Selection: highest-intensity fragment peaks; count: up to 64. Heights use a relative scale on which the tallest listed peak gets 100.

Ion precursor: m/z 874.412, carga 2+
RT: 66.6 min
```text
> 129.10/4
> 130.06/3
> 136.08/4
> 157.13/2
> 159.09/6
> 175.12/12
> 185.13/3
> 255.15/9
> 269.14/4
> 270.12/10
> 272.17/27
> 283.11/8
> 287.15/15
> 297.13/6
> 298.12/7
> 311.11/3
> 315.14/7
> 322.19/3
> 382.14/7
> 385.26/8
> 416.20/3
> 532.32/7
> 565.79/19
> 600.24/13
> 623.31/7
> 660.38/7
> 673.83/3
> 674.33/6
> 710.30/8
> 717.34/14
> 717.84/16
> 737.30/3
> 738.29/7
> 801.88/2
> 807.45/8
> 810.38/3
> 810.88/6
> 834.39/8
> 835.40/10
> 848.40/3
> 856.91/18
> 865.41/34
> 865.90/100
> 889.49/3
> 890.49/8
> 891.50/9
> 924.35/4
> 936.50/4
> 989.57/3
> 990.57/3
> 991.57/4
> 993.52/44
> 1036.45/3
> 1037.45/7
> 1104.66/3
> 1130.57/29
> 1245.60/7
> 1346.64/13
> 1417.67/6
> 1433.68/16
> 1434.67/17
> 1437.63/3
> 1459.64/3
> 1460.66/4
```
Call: QWSTDHGEFQFLPR
Est. probability: 99%
Modified residues: none | Chemical formula: C80H110N22O23 | Theoretical neutral mass: 1746.8114 Da | Share of listed intensity explained: 72% | Bonds covered: 13 of 13 | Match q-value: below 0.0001 | Source protein: Nitrite/sulfite reductase, hemoprotein beta-component, ferrodoxin domain protein (Pden_0655, A1AZS3) | Measured neutral mass: 1746.809 Da | Order not shown by the fragments: none
Peak labels: 865.90 (precursor-NH3^2+) | 993.52 (y8) | 865.41 (precursor-H2O^2+) | 1130.57 (y9) | 272.17 (y2) | 565.79 (y9^2+) | 717.84 (y12^2+ isotope) | 1433.68 (y12) | 287.15 (a2) | 717.34 (y12^2+) | 600.24 (b5-H2O) | 1346.64 (y11) | 175.12 (y1) | 255.15 (y2-NH3) | 807.45 (y6) | 385.26 (y3) | 532.32 (y4) | 298.12 (b2-NH3) | 1245.60 (y10) | 315.14 (b2) | 623.31 (y10^2+) | 738.29 (b6-NH3) | 660.38 (y5) | 297.13 (b2-H2O) | 159.09 (W immonium) | 936.50 (y7) | 924.35 (b8-NH3) | 1459.64 (b12-NH3) | 673.83 (y11^2+) | 810.38 (y13^2+) | 737.30 (b6-H2O) | 801.88 (y13-NH3^2+)

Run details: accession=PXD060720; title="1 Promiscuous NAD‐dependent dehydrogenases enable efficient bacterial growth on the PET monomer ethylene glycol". The analysed material came from Paracoccus denitrificans SD1. For digestion, trypsin was used. The peptide ions were fragmented by HCD; the mass spectrometer was Orbitrap Exploris 480.